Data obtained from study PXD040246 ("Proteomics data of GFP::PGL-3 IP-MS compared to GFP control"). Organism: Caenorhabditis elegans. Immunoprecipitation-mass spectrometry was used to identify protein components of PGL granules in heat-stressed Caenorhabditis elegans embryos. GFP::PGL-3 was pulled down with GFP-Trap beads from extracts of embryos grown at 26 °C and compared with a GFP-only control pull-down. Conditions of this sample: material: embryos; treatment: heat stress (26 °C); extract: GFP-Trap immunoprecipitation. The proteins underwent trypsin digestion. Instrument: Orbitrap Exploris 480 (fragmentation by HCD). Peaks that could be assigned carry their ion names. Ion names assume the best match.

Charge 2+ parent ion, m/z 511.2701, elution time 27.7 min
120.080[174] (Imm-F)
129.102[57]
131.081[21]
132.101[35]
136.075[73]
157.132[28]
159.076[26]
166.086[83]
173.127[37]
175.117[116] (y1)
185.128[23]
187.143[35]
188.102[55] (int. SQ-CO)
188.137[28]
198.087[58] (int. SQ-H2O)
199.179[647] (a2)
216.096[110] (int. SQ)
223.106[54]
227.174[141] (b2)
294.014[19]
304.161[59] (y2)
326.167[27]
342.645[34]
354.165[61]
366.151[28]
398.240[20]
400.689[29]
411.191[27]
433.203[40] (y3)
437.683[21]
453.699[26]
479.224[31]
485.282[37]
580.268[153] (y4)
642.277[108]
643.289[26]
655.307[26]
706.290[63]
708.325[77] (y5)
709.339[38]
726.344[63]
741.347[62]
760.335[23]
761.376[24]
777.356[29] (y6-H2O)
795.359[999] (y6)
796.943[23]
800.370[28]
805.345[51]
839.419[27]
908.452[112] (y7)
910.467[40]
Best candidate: LISQFEER
Assignment confidence: 99%
Mods: none
Elemental formula: C45H72N12O15
Monoisotopic mass: 1020.5240 Da
Error: +1.6 ppm
Explained intensity: 65%
Cleavages seen: 7 of 7
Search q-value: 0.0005
Protein's organism: Caenorhabditis elegans
Measured neutral mass: 1020.526 Da
Residues the ladder does not order: none